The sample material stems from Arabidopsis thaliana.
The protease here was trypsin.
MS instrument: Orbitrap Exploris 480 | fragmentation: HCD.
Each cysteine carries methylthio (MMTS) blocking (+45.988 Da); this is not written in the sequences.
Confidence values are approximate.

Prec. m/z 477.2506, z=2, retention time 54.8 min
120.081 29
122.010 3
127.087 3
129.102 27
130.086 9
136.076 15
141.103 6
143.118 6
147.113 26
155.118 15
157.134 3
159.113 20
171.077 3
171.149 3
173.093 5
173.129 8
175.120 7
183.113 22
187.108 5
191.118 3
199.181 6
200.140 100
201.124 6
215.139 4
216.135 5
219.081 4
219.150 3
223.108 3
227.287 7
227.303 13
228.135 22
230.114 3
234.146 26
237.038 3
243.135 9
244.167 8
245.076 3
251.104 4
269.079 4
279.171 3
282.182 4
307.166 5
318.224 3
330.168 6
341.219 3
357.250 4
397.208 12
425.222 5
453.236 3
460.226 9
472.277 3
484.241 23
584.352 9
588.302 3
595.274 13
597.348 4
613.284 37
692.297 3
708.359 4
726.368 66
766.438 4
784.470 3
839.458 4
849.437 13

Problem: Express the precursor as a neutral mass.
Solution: The neutral mass is 952.487 Da, from (m/z − 1.00728) × 2.

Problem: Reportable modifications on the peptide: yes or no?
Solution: No.

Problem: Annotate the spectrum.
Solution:
- y1-H2O, 129.102
- y1-NH3, 130.086
- imm(Y), 136.076
- y1, 147.113
- a2, 200.140
- internal LE-CO, 215.139
- y2-H2O, 216.135
- internal SY-CO, 223.108
- b2, 228.135
- y2, 234.146
- internal LE, 243.135
- internal SY, 251.104
- internal LES, 330.168
- b3, 341.219
- y3, 397.208
- b4-NH3, 453.236
- y4, 484.241
- y5-H2O, 595.274
- y5, 613.284
- y6-H2O, 708.359
- y6, 726.368
- y7, 839.458

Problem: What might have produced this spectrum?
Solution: {"NLLESYSK": "secure, 99%"}

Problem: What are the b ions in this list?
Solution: b2 and b3.

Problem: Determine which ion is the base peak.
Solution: Ion a2 is the peak at m/z 200.140: the first 2 residues (NL), charge 1+, minus CO.

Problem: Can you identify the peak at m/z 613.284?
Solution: The ion at m/z 613.284 is y5, corresponding to the last 5 residues (ESYSK), charge 1+.